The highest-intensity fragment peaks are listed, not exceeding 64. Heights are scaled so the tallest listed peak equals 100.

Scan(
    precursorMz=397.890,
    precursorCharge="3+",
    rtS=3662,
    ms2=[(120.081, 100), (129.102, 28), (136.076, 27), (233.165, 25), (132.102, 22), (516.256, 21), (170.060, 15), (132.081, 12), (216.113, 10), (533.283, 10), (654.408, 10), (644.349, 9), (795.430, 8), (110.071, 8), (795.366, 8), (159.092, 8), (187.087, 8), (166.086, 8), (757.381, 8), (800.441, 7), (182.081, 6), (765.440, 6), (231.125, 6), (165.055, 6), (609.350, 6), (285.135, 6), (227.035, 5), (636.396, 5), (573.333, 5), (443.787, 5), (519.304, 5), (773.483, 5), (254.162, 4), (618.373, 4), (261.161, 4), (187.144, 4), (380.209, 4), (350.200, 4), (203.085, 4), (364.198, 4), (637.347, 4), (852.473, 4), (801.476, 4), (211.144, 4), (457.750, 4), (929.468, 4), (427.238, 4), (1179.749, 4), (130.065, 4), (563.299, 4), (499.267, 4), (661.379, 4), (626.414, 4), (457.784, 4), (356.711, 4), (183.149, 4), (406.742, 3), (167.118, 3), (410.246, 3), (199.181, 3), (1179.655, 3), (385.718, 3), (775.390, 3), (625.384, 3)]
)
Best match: RPFDKMATLL
Probability correct: 99%
Formula: C54H90N14O14S; Explained intensity: 32%; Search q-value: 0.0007; Source protein: Neurofibromin (NF1, P21359); Location: 1534-1543; Protein's organism: Homo sapiens; Neutral mass: 1190.648 Da; Residues the ladder does not order: R1-P2, F3-D4, A7-L9
Fragment assignments:
132.10 y1
254.16 b2
516.26 b4
644.35 b5
775.39 b6
757.38 b6-H2O
929.47 b8-H2O
120.08 imm. F

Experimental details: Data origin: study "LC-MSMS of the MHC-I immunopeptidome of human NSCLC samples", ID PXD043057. Sample organism: Homo sapiens. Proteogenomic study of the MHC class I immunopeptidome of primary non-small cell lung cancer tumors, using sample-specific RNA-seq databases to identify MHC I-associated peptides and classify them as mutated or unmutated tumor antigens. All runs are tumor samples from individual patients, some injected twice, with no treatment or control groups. Experimental condition: material: lung tumor tissue; clinical group: non-small cell lung carcinoma; extract: MHC class I immunoprecipitation (W6/32), eluted peptides. The peptides were analyzed without enzymatic digestion. Data acquired on orbitrap.